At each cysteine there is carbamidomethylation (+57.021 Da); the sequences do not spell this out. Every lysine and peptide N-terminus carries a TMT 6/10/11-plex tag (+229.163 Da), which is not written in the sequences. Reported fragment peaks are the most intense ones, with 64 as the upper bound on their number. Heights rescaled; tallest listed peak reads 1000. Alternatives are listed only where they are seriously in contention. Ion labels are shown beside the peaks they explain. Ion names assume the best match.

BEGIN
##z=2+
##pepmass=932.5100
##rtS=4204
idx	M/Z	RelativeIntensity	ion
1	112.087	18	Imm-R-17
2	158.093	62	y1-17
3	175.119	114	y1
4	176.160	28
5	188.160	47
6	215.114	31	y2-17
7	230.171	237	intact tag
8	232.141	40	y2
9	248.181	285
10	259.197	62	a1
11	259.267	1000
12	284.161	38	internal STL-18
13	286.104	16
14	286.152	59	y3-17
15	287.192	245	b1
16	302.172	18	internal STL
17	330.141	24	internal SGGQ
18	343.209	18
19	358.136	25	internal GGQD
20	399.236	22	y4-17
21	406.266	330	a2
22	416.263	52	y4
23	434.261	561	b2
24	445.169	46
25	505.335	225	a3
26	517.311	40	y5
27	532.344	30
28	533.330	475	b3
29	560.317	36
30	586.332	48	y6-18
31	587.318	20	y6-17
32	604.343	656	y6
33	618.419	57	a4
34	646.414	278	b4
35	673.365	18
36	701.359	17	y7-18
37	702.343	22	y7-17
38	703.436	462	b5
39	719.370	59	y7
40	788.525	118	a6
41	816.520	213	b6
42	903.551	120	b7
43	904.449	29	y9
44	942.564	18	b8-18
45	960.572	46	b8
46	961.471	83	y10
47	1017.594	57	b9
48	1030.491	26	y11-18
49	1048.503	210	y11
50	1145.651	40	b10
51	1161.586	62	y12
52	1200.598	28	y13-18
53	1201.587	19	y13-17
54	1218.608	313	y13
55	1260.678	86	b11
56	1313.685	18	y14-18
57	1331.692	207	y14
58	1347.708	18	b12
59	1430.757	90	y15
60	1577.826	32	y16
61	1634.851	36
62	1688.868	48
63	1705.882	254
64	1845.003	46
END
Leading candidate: GFVLGISGGQDSTLAGR (prob. 99%)
Mods: only the fixed ones
Molecular formula: C78[13C]4H135N22[15N]O26
Calculated mass: 1863.0053 Da
Intensity explained: 76%
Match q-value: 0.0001
Organism: Bacillus subtilis
Observed mass: 1863.005 Da
Residues whose order the peaks leave open: L14-A15

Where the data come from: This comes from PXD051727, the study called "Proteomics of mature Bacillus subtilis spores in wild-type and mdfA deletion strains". The sample comes from Bacillus subtilis PY79. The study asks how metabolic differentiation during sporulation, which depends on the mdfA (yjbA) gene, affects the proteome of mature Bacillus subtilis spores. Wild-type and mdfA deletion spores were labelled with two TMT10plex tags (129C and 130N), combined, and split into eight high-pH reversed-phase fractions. Sample details: strain: PY79; material: mature spores; extract: high pH reversed-phase peptide fraction; fraction: 6. Digestion was done with trypsin. Acquired on Orbitrap Fusion.